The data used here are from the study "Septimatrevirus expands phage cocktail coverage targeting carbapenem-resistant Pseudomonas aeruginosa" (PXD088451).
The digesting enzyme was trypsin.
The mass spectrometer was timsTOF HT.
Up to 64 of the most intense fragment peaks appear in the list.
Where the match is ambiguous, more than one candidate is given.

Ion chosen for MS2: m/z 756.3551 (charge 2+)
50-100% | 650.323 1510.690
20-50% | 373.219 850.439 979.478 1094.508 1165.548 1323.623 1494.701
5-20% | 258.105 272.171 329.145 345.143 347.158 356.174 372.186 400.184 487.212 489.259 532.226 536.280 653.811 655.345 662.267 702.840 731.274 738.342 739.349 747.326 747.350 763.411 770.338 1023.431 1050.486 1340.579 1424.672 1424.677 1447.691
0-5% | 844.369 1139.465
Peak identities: 272.171 y2 +PR, 373.219 y3 +T, 536.280 y4 +Y, 650.323 y5 +N, 763.411 y6 +I, 850.439 y7 +S, 979.478 y8 +E, 1094.508 y9 +D, 1165.548 y10 +A, 1323.623 y12 +SA, 1424.672 y13 +T, 347.158 b4, 662.267 b7 +ADE, 1139.465 b11, 653.811 y12-NH3++, 258.105 b3-H2O, 329.145 b4-H2O, 400.184 b5-H2O, 731.274 b8-H2O, 844.369 b9-H2O, 747.350 parent-H2O++, 345.143 int SAAD
Top hit: STSAADESINYTPR - secure
Modified residues: none
Formula: C62H98N18O26
Calculated monoisotopic mass: 1510.6900 Da
Error: +3.8 ppm
Explained intensity: 60%
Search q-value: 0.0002